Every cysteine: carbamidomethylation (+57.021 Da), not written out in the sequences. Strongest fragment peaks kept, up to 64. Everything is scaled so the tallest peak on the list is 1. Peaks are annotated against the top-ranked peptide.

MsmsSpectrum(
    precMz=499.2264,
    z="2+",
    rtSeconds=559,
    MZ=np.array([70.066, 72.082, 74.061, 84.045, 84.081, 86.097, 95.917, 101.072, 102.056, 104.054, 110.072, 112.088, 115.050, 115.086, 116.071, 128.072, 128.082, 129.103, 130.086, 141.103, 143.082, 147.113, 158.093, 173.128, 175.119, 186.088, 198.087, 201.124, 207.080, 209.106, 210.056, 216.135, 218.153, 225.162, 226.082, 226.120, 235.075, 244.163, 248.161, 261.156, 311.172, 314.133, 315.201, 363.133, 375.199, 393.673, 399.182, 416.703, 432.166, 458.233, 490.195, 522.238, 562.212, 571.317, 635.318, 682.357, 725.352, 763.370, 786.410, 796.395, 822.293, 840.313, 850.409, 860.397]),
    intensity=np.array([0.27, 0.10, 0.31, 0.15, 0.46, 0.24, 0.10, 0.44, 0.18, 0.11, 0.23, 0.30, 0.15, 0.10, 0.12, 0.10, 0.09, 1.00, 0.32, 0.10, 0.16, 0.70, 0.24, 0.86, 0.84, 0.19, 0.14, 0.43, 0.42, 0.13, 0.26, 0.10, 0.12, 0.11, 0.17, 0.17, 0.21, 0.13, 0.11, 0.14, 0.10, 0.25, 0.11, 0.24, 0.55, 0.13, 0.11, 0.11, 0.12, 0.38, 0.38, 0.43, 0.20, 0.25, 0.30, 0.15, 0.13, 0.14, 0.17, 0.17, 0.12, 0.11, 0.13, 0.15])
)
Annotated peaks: y1 +K 147.113 | y2 +N 261.156 | y4 +GG 375.199 | y5 +M[Oxidation] 522.238 | y6 +I 635.318 | y7 +Q 763.370 | y8 +S 850.409 | b2 +M[Oxidation]S 235.075 | b3 +Q 363.133 | y1-H2O 129.103 | y1-NH3 130.086 | y5-CH4SO 458.233 | y6-CH4SO 571.317 | y8-CH4SO 786.410 | y8-H2O++ 416.703 | a2 207.080 | Q-NH3 immonium 84.045 | K-NH3 immonium 84.081 | L/I immonium 86.097 | Q immonium 101.072 | M immonium 104.054
Candidates:
- M[Oxidation]SQIM[Oxidation]GGNK [very strong]
Precursor mass error: +1.4 ppm
Species: Caenorhabditis elegans

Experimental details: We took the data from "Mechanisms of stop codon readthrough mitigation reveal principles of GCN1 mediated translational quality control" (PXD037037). The study's record names Caenorhabditis elegans and Homo sapiens. Enzyme: trypsin. Acquired on Q Exactive HF with HCD.